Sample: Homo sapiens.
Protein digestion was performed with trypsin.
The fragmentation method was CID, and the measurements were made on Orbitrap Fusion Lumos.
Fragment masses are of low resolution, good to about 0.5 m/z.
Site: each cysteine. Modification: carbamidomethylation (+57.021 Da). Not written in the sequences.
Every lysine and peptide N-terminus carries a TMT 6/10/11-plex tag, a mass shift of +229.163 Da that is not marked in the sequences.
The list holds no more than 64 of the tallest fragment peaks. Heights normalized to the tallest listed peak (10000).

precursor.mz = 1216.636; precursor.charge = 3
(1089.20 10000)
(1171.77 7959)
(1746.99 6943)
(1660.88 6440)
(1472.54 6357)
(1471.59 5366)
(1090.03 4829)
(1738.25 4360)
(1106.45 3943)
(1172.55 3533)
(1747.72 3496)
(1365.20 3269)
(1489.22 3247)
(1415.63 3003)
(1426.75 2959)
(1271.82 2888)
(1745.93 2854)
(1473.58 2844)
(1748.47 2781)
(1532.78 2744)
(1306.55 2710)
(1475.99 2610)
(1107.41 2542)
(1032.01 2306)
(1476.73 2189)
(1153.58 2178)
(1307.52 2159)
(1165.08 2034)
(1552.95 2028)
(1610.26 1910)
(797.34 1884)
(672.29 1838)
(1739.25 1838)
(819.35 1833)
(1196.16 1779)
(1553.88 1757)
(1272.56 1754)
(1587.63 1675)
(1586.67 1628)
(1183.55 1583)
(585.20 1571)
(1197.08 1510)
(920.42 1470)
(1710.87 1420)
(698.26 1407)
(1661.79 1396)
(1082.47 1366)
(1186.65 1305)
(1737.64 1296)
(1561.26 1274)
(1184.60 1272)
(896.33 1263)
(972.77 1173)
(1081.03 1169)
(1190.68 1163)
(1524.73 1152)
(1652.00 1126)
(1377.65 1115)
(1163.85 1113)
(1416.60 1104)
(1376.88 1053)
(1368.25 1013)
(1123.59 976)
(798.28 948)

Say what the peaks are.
[(585.20, "y5"), (698.26, "y6"), (797.34, "y7"), (896.33, "y8"), (1082.47, "y9"), (1183.55, "y10"), (1471.59, "y13"), (1586.67, "y14"), (972.77, "y15++"), (1171.77, "y19++"), (1271.82, "y21++"), (1415.63, "y24++"), (1489.22, "y25++"), (1524.73, "y26++"), (1552.95, "y27++"), (1610.26, "y28++"), (672.29, "b5"), (819.35, "b6"), (920.42, "b7"), (1106.45, "b9"), (1306.55, "b11"), (1032.01, "b16++"), (1089.20, "b17++"), (1376.88, "b22++"), (1475.99, "b24++"), (1532.78, "b25++"), (1561.26, "b26++"), (1737.64, "b29++"), (798.28, "y7 isotope"), (1107.41, "b9 isotope"), (1184.60, "y10 isotope"), (1307.52, "b11 isotope"), (1587.63, "y14 isotope")]

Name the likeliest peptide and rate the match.
VTNGAFTGEISPGMIKDCGATWVVLGHSER, probability 0.99

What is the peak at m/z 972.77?
Identity of m/z 972.77: y15++ - the last 15 residues (KDCGATWVVLGHSER), charge 2+.

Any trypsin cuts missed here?
Uncut after K16; total 1.

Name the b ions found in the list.
b5, b6, b7, b9, b11, b16, b17, b22, b24, b25, b26 and b29.